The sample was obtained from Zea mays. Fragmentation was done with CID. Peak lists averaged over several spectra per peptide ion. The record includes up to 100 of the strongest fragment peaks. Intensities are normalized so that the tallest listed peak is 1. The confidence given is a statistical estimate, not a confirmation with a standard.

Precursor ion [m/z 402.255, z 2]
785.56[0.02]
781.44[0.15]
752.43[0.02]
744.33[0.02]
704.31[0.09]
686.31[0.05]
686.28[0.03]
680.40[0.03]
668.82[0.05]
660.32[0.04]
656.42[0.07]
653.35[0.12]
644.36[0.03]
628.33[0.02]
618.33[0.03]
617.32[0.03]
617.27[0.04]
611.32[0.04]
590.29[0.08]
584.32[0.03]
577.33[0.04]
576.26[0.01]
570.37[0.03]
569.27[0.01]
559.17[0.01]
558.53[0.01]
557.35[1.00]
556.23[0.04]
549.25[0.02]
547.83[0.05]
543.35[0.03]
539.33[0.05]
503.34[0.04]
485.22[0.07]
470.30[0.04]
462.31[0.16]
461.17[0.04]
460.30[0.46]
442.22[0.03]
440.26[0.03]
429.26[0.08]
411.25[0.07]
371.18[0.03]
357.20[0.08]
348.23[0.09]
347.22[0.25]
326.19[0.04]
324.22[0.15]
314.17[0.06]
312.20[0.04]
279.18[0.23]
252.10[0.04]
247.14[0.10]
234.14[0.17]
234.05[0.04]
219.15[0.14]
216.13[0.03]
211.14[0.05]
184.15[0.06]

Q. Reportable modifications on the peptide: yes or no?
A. No, there is none to report.

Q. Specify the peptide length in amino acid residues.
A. Residue count: 7.

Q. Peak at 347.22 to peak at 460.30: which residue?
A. The gap amounts to 113.08; the matching residue is leucine or isoleucine (L/I) at residue mass 113.08.

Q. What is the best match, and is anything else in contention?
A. FVPLLSK, probability 98%

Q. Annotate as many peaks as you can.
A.
234.14  y2
347.22  y3
460.30  y4
557.35  y5
279.18  y5^2
656.42  y6
247.14  b2
570.37  b5
216.13  y2-H2O
539.33  y5-H2O
326.19  b3-H2O
219.15  a2
211.14  internal-PL
324.22  internal-PLL
411.25  internal-PLLS
348.23  y3 M+1